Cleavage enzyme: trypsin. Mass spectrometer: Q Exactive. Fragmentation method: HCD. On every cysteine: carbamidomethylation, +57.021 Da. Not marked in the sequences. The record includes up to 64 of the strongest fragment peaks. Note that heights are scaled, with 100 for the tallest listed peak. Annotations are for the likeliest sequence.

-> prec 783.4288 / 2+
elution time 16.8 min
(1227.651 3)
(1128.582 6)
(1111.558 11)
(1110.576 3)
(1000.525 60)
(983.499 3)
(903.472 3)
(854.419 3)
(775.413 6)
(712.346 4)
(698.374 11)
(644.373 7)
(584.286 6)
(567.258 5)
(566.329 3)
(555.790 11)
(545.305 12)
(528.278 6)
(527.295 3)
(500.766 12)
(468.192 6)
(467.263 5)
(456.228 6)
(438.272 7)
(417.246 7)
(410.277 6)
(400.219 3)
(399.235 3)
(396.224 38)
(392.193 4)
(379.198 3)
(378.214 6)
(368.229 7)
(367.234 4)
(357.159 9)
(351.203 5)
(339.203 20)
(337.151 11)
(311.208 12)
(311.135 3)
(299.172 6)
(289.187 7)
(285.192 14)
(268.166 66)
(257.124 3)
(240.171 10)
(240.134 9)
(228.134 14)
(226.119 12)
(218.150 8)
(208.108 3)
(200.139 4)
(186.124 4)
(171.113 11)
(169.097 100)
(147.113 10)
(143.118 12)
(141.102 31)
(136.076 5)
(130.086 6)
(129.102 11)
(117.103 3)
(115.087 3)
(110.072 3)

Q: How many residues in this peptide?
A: Number of residues: 15.

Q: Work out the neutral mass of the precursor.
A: 1564.843 Da, obtained as 2 × (m/z − 1.00728).

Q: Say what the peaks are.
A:
147.113  y1 +K
218.150  y2 +A
289.187  y3 +A
417.246  y4 +Q
545.305  y5 +Q
644.373  y6 +V
775.413  y7 +M
903.472  y8 +Q
1000.525  y9 +P
500.766  y9 2+
1128.582  y10 +Q
1227.651  y11 +V
698.374  y13 2+ +PA
171.113  b2 +VA
268.166  b3 +P
339.203  b4 +A
438.272  b5 +V
566.329  b6 +Q
129.102  y1-H2O
130.086  y1-NH3
200.139  y2-H2O
399.235  y4-H2O
400.219  y4-NH3
528.278  y5-NH3
983.499  y9-NH3
1111.558  y10-NH3
143.118  a2
240.171  a3
311.208  a4
410.277  a5
141.102  int AP-CO
169.097  int AP
226.119  int QP
228.134  int VQ
240.134  int APA
257.124  int QQ
299.172  int AVQ
357.159  int PQM
396.224  int PAVQ
456.228  int PQMV
584.286  int PQMVQ
712.346  int PQMVQQ

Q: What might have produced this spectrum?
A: {"VAPAVQPQMVQQAAK": "firm"}

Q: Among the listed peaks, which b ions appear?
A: b2, b3, b4, b5 and b6.